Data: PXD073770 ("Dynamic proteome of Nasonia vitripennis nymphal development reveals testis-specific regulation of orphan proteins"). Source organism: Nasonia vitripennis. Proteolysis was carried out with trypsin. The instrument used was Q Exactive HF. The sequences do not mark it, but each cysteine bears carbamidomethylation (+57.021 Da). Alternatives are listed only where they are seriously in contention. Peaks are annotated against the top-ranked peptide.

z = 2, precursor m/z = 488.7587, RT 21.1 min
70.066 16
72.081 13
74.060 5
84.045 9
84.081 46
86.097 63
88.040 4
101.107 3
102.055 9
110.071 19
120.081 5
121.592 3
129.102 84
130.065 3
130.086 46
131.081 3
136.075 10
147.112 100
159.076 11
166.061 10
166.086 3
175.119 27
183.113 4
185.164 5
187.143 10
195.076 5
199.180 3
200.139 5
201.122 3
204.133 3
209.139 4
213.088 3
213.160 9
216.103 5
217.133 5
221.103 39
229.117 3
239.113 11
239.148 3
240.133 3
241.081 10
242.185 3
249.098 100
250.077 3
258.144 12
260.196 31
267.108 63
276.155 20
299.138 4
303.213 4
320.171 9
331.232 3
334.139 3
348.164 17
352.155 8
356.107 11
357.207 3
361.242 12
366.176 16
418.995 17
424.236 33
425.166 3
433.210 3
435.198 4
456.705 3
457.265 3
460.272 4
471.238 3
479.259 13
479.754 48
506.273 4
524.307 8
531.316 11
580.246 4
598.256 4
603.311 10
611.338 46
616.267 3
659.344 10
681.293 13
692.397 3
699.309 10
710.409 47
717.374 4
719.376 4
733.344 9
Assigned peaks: 72.081 -> imm(V); 74.060 -> imm(T); 84.045 -> imm(E-H2O); 84.081 -> imm(K-NH3); 86.097 -> imm(L/I); 101.107 -> imm(K); 102.055 -> a1; 110.071 -> imm(H); 129.102 -> y1-H2O; 130.086 -> y1-NH3; 136.075 -> imm(Y); 147.112 -> y1; 239.113 -> a2; 242.185 -> y2-H2O; 249.098 -> b2-H2O; 260.196 -> y2; 267.108 -> b2; 348.164 -> b3-H2O; 361.242 -> y3; 366.176 -> b3; 424.236 -> y7++; 435.198 -> b4-H2O; 479.754 -> prec-H2O++; 524.307 -> y4; 598.256 -> b5-H2O; 611.338 -> y5; 616.267 -> b5; 692.397 -> y6-H2O; 699.309 -> b6-H2O; 710.409 -> y6
Candidates:
#1 EHVSYTLK [99%]
Error: +0.3 ppm
Share of listed intensity explained: 68%
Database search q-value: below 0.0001
Species: Nasonia vitripennis
Neutral mass: 975.503 Da
Residues whose order the peaks leave open: none